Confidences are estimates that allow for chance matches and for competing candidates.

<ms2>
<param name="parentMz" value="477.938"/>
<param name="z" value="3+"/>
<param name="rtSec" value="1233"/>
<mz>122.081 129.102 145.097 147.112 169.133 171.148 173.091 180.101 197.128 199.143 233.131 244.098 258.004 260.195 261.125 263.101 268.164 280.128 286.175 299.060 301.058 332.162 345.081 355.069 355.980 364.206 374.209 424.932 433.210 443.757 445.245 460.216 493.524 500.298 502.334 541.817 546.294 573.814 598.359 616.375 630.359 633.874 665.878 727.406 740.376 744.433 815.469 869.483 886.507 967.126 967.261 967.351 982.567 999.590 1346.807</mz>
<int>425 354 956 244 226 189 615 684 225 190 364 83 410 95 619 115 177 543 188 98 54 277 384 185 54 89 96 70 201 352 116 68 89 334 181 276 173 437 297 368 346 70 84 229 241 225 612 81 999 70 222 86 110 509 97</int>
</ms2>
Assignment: TALM(ox)IAAQNNKIK
Match confidence: secure
Lower-ranked matches: -
Mods: oxidation on M4; Bonds covered: 11 of 12; Organism: Spironucleus salmonicida
Fragment assignments:
y1-H2O	129.102
a2	145.097
y1	147.112
b2	173.091
internal LM(ox)-CO	233.131
y2	260.195
internal LM(ox)	261.125
b3-H2O	268.164
b3	286.175
internal ALM(ox)	332.162
y6-NH3²⁺	364.206
internal LM(ox)I	374.209
b4	433.210
y8²⁺	443.757
internal ALM(ox)I	445.245
y9²⁺	500.298
y4	502.334
y10-CH4SO²⁺	541.817
b5	546.294
y10²⁺	573.814
y11-CH4SO²⁺	598.359
y5	616.375
y11²⁺	630.359
y12-CH4SO²⁺	633.874
y12²⁺	665.878
y6-NH3	727.406
y6	744.433
y7	815.469
y8-NH3	869.483
y8	886.507
y9-NH3	982.567
y9	999.590

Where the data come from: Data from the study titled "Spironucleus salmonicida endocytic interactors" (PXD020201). Organism(s): Spironucleus salmonicida. Conditions of this sample: extract: native anti-HA co-immunoprecipitation eluate. The protease here was trypsin. Data acquired on Orbitrap Fusion Lumos.